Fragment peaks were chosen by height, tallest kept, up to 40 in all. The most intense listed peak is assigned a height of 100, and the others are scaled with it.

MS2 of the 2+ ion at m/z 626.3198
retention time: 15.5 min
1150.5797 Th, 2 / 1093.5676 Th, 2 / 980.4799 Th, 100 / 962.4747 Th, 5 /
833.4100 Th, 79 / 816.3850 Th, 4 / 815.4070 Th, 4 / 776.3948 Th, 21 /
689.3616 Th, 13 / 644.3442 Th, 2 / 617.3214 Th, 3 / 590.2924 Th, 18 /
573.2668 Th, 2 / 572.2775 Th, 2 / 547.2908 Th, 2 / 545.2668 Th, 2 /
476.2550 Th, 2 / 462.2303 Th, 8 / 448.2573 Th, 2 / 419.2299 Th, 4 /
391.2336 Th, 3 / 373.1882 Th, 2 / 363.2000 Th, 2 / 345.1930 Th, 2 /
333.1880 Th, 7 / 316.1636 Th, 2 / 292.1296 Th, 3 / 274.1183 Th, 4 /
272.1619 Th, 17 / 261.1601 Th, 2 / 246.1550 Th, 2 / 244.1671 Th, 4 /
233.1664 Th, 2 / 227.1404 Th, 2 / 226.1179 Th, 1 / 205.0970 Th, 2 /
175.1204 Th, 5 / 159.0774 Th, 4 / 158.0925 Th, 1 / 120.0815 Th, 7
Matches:
1. TGIFGSVQESAR [0.99]
Formula: C53H86N16O19
Calculated mass: 1250.6255 Da
Precursor mass error: -0.4 ppm
Share of listed intensity explained: 98%
Backbone bonds with an ion: 11 of 11
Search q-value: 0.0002
Order not fixed by the main ion series: none
Marked peaks: 120.0815 -> Imm-F | 158.0925 -> y1-NH3 | 159.0774 -> b2 | 175.1204 -> y1 | 205.0970 -> internal FG | 233.1664 -> internal IF-CO | 244.1671 -> a3 | 246.1550 -> y2 | 261.1601 -> internal IF | 272.1619 -> b3 | 274.1183 -> internal FGS-H2O | 292.1296 -> internal FGS | 316.1636 -> y3-NH3 | 333.1880 -> y3 | 391.2336 -> a4 | 419.2299 -> b4 | 448.2573 -> a5 | 462.2303 -> y4 | 476.2550 -> b5 | 545.2668 -> b6-H2O | 547.2908 -> y10++ | 572.2775 -> y5-H2O | 573.2668 -> y5-NH3 | 590.2924 -> y5 | 617.3214 -> precursor-H2O++ | 644.3442 -> b7-H2O | 689.3616 -> y6 | 776.3948 -> y7 | 815.4070 -> y8-H2O | 816.3850 -> y8-NH3 | 833.4100 -> y8 | 962.4747 -> y9-H2O | 980.4799 -> y9 | 1093.5676 -> y10 | 1150.5797 -> y11

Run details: Conditions of this sample: organism: Hordeum vulgare; strain: Golden Promise; material: embryo; extract: phosphopeptide enrichment (HAMMOC, titania). Digestion was done with trypsin. Note that the instrument was TripleTOF 5600.